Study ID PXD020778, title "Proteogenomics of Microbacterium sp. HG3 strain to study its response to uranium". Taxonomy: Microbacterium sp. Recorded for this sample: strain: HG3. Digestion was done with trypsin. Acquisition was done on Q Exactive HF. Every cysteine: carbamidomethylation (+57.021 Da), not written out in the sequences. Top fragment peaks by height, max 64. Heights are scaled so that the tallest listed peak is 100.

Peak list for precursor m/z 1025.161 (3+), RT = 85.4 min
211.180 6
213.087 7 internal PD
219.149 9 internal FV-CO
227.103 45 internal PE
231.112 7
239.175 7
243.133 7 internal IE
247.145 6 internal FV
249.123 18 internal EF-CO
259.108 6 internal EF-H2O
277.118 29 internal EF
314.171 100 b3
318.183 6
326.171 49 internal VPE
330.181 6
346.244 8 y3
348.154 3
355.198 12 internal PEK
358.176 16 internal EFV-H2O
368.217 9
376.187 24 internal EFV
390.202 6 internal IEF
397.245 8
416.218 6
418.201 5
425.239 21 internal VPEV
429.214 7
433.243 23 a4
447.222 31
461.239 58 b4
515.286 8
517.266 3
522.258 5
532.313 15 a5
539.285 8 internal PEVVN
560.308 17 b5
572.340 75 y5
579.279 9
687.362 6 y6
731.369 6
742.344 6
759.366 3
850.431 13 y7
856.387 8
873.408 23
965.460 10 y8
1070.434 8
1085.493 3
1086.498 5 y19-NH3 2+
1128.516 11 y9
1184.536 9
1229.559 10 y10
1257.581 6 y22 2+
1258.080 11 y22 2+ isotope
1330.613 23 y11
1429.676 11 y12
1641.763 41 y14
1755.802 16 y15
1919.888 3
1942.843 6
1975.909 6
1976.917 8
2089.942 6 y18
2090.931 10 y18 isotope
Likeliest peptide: AIEFVPEVVNGYNPDVTTYDYDPEKAK
Reliability: near certain
Formula: C140H205N31O47
Matched intensity: 77%
Backbone bonds with an ion: 15 of 26
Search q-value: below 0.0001